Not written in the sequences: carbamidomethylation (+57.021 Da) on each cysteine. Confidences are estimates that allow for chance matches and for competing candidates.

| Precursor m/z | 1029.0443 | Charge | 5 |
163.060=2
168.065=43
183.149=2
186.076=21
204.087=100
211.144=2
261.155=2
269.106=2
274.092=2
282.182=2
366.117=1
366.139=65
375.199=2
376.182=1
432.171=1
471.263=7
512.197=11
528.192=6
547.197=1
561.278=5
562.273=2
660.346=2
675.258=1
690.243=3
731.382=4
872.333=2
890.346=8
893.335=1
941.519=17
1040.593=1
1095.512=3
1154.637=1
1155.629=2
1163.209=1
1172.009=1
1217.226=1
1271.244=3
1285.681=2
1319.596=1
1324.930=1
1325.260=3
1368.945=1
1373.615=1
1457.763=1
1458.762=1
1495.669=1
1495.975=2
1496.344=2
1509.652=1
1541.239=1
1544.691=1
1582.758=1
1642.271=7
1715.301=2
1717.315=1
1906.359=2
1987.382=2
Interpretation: MHYDQSQPPYYNVTAMNVPIAVWNGGK, glycosylated (about 2061 Da of glycan, composition uncertain) (high, 90%)
Ions assigned: 204.09 -> oxonium HexNAc | 366.14 -> oxonium HexHexNAc | 168.07 -> oxonium HexNAc-2H2O | 186.08 -> oxonium HexNAc-H2O | 941.52 -> y9 | 512.20 -> oxonium HexHexNAcFuc | 890.35 -> b7 | 471.26 -> y9^2+ | 1642.27 -> Y1^2+ | 528.19 -> oxonium Hex2HexNAc | 561.28 -> y5 | 731.38 -> y7 | 1325.26 -> Y5^3+ isotope | 660.35 -> y6 | 183.15 -> int PI-28 | 872.33 -> b7-18 | 282.18 -> int PIA | 261.16 -> y3 | 269.11 -> b2 | 1285.68 -> y12 | 1715.30 -> Y1+Fuc^2+ | 375.20 -> y4 | 211.14 -> int PI | 675.26 -> b5 | 1458.76 -> y14 isotope | 1457.76 -> y14 | 1040.59 -> y10 | 432.17 -> b3 | 1324.93 -> Y5^3+ | 547.20 -> b4 | 1154.64 -> y11

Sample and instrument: The peptides result from digestion with trypsin. Fragmentation: HCD.